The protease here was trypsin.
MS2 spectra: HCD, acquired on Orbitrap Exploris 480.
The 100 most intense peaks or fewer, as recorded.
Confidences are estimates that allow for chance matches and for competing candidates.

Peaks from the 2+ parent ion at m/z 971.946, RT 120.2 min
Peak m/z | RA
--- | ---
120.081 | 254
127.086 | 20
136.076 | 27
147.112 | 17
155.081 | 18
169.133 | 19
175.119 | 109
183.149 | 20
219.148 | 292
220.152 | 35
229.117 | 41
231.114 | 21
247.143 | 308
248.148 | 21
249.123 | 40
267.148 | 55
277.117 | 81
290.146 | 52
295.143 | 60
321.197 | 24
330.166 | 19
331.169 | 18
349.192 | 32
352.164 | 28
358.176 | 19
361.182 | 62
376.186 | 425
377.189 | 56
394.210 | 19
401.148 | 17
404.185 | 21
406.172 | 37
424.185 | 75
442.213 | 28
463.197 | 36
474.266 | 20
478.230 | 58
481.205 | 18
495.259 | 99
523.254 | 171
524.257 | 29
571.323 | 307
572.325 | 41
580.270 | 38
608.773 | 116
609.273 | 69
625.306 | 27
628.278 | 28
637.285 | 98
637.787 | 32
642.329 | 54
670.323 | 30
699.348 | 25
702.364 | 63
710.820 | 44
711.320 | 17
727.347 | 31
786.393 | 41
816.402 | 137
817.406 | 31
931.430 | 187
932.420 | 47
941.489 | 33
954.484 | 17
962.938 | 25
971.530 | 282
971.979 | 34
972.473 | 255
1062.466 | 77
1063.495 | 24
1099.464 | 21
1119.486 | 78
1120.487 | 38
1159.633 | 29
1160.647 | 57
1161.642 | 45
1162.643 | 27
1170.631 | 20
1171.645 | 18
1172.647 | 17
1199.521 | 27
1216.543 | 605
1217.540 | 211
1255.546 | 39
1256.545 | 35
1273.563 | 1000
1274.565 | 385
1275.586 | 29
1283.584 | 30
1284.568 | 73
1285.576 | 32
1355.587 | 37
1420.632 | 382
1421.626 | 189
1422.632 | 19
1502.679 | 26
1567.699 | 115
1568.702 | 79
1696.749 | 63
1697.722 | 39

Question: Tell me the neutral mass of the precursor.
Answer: Take the m/z, subtract 1.00728, multiply what remains by 2, and you get 1941.877 Da.

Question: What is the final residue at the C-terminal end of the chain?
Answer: R (arginine).

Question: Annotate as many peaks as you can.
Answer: {"1273.563": "y12", "1216.543": "y11", "376.186": "b3", "1274.565": "y12 iso1", "1420.632": "y13", "247.143": "b2", "571.323": "y5", "219.148": "a2", "120.081": "imm F", "1217.540": "y11 iso1", "1421.626": "y13 iso1", "931.430": "y8", "523.254": "b4", "816.402": "y7", "608.773": "y11^2", "1567.699": "y14", "175.119": "y1", "495.259": "a4", "637.285": "y12^2", "277.117": "EF internal", "1568.702": "y14 iso1", "1119.486": "y10", "1062.466": "y9", "424.185": "EFF internal", "609.273": "y11^2 iso1", "702.364": "y6", "1696.749": "y15", "361.182": "y3", "295.143": "FF internal", "377.189": "b3 iso1", "267.148": "FF-CO internal", "642.329": "a5", "290.146": "y2", "710.820": "y13^2", "572.325": "y5 iso1", "229.117": "VE internal", "249.123": "EF-CO internal", "1255.546": "y12-H2O", "1120.487": "y10 iso1", "220.152": "a2 iso1", "1256.545": "y12-H2O iso1", "637.787": "y12^2 iso1", "727.347": "b6", "817.406": "y7 iso1", "670.323": "b5", "524.257": "b4 iso1", "628.278": "y12-H2O^2", "352.164": "FFG internal", "1199.521": "y11-NH3", "962.938": "prec-H2O^2", "699.348": "a6", "248.148": "b2 iso1", "127.086": "GP-CO internal", "474.266": "y4", "1422.632": "y13 iso2", "358.176": "b3-H2O", "481.205": "EFFG internal", "155.081": "GP internal", "401.148": "PGMD internal", "711.320": "y13^2 iso1"}

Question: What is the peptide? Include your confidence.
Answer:
1. FVEFFGPGMDNMPLADR (almost certain)